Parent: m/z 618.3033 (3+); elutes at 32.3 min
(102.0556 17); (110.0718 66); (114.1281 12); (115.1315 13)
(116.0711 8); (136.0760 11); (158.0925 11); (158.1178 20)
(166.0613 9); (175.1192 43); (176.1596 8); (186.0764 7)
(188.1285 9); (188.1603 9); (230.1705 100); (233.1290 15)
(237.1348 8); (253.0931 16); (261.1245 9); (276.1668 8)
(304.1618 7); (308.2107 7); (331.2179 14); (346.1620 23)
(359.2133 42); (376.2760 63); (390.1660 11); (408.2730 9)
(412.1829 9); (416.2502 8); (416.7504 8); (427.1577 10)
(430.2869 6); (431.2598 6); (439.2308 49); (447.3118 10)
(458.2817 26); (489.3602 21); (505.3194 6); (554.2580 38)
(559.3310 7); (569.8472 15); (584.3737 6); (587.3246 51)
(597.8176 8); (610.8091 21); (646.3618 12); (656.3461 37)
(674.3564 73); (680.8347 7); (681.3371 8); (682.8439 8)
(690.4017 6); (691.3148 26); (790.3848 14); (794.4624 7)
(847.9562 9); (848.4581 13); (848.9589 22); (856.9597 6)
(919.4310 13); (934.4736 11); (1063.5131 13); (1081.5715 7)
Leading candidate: [+229.1629]-EVESPYEVHDYTR - high, 99%
Modifications: a TMT 6/10/11-plex tag on the N-terminus; Molecular formula: C79[13C]4H122N19[15N]O28; Matched intensity: 66%; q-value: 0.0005; Protein match: GRB10-interacting GYF protein 2 (Gigyf2, Q6Y7W8); Residues: 1169-1181; Stretches of unproven order: P5-Y6
Fragment matches: 175.1192 = y1, 276.1668 = y2, 439.2308 = y3, 554.2580 = y4, 691.3148 = y5, 346.1620 = y5^2, 790.3848 = y6, 919.4310 = y7, 359.2133 = b1, 458.2817 = b2, 587.3246 = b3, 674.3564 = b4, 934.4736 = b6, 1063.5131 = b7, 158.0925 = y1-17, 656.3461 = b4-18, 331.2179 = a1, 430.2869 = a2, 559.3310 = a3, 646.3618 = a4, 233.1290 = internal-PY-28, 237.1348 = internal-VH, 253.0931 = internal-HD, 261.1245 = internal-PY, 390.1660 = internal-PYE, 102.0556 = imm(E), 110.0718 = imm(H), 136.0760 = imm(Y), 230.1705 = intact tag

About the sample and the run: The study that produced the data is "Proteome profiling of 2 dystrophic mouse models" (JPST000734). Sample: Mus musculus. Sample conditions: strain: C57BL/6 background; material: tibialis anterior muscle; health: mixed: healthy and Duchenne muscular dystrophy models; time: 16 weeks of age; multiplexed genotypes: wild type, mdx, mdx52 (3 mice each); fraction: IEF fraction 34. The peptides result from digestion with trypsin. Fragmentation was carried out by HCD, with Q Exactive as the instrument.